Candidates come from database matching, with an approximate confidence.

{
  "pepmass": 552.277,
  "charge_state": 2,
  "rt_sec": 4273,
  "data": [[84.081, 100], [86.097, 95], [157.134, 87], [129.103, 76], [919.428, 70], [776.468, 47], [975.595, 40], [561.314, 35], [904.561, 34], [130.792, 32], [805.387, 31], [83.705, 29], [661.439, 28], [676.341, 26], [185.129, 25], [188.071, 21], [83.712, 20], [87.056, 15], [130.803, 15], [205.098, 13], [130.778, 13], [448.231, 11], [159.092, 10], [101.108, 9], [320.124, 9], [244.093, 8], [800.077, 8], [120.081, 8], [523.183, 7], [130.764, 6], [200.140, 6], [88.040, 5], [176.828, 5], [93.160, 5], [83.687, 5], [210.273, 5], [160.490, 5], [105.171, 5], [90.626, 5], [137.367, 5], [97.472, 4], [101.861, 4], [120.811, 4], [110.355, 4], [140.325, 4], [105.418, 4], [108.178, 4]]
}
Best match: ALNEDLRSW, 0.99
PTMs: none | Elemental formula: C48H74N14O16 | Explained intensity: 43% | Stretches of unproven order: A1-L2, R7-S8
Matched peaks: 205.10: y1; 448.23: y3; 561.31: y4; 676.34: y5; 805.39: y6; 919.43: y7; 185.13: b2; 157.13: a2; 244.09: internal NE; 86.10: imm. L/I; 87.06: imm. N; 88.04: imm. D; 159.09: imm. W
Apparently also in the isolation window: KAKDLILRF (2+), giving 200.14: b2; 661.44: y5; 776.47: y6; 904.56: y7; 975.60: y8

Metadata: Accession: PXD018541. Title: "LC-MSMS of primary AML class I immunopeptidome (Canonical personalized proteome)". The sample was sourced from Homo sapiens. The sample: material: leukemic blasts; clinical group: acute myeloid leukemia; extract: MHC class I peptides. Which protease was used? None; the peptides were measured undigested. Mass spectrometer: Q Exactive HF.